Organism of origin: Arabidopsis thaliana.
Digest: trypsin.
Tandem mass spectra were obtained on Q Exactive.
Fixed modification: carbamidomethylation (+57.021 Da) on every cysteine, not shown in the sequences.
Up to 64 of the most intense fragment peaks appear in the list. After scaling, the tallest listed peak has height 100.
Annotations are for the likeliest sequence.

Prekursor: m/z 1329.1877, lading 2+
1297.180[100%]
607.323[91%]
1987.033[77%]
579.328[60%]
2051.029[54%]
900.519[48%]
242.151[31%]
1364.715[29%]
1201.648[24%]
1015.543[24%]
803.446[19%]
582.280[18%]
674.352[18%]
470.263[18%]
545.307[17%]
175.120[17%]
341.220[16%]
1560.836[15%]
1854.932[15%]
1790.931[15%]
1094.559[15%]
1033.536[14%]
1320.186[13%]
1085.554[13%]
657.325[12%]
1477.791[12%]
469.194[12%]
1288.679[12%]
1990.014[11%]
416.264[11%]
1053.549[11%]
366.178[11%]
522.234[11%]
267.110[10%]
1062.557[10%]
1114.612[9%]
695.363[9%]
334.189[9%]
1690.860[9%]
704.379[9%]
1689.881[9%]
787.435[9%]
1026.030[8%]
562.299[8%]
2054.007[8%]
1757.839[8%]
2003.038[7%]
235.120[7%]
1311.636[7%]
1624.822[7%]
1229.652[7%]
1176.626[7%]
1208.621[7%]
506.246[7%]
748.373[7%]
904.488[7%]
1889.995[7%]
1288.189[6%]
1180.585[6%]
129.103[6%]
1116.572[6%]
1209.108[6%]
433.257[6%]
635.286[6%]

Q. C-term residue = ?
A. R, arginine.

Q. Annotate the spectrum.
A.
175.120 y1 +R
416.264 y3 +QI
545.307 y4 +E
674.352 y5 +E
787.435 y6 +I
900.519 y7 +L
1015.543 y8 +D
1114.612 y9 +V
1201.648 y10 +S
1364.715 y11 +Y
1477.791 y12 +I
1624.822 y13 +M(+15.99)
1854.932 y15 +TE
2051.029 y17 +PV
1026.030 y17^2
1094.559 y18^2 +H
1208.621 y20^2 +VE
242.151 b2 +IQ
341.220 b3 +V
470.263 b4 +E
607.323 b5 +H
704.379 b6 +P
803.446 b7 +V
904.488 b8 +T
1033.536 b9 +E
1180.585 b10 +M(+15.99)
1757.839 b15
657.325 y5-17
1560.836 y13-64
1689.881 y14-64
1790.931 y15-64
1889.995 y16-64
1062.557 y18-64^2
1085.554 y18-18^2
1116.572 b10-64
1229.652 b11-64
579.328 a5
1297.180 precursor-64^2
1320.186 precursor-18^2
235.120 HP internal
267.110 EH internal
334.189 HPV internal
366.178 VEH internal

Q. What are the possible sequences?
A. IQVEHPVTEM(+15.99)IYSVDLIEEQIR
P(correct): 99%

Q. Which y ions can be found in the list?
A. y1, y3, y4, y5, y6, y7, y8, y9, y10, y11, y12, y13, y15, y17, y18 and y20.

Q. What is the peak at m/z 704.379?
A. That peak, m/z 704.379, is b6: the first 6 residues (IQVEHP), charge 1+.

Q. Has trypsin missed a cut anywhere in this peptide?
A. Count: 0.

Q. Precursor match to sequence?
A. Compared with the calculated m/z (1329.1782), the error amounts to +7.2 ppm.